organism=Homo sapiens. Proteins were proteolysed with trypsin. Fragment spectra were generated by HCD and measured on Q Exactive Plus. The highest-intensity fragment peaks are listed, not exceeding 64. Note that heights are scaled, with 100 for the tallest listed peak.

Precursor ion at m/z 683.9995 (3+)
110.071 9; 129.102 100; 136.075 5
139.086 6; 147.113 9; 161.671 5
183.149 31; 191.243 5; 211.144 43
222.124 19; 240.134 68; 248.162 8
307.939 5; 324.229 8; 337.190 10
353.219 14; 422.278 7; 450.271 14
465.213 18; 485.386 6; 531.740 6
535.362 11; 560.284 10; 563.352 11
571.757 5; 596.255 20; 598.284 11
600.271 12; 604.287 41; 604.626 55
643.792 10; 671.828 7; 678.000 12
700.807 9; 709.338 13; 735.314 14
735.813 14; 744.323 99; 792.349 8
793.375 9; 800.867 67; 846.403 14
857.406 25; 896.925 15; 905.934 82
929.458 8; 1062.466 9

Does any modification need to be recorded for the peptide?
Yes. Modification entry: cyclisation to pyroglutamate on the N-terminus and carbamidomethylation on C16.

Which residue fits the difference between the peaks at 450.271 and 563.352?
Gap 113.081: leucine or isoleucine (L/I), residue mass 113.084.

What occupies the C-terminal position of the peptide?
Lysine, symbol K.

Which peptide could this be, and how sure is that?
(-17.03)-QKPLISNSHTDHLMGC(+57.02)TK (confidence 99%)

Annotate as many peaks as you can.
110.071 [H immonium] | 129.102 [y1-H2O] | 147.113 [y1] | 183.149 [internal PL-CO] | 211.144 [internal PL] | 222.124 [b2-H2O] | 240.134 [b2] | 248.162 [y2] | 324.229 [internal PLI] | 337.190 [b3] | 422.278 [a4] | 450.271 [b4] | 465.213 [y4] | 531.740 [y9++] | 535.362 [a5] | 563.352 [b5] | 596.255 [y5] | 600.271 [y10++] | 643.792 [y11++] | 678.000 [precursor-H2O+++] | 700.807 [y12++] | 709.338 [y6] | 735.314 [y13-H2O++] | 735.813 [y13-NH3++] | 744.323 [y13++] | 792.349 [y14-NH3++] | 800.867 [y14++] | 846.403 [y7] | 857.406 [y15++] | 896.925 [y16-H2O++] | 905.934 [y16++] | 1062.466 [y9]

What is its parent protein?
Histone-lysine N-methyltransferase, H3 lysine-36 specific (NSD1, Q96L73), residues 700 to 717.

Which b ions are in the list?
b2, b3, b4 and b5.

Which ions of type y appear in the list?
y1, y2, y4, y5, y6, y7, y9, y10, y11, y12, y13, y14, y15 and y16.

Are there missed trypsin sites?
Zero missed sites.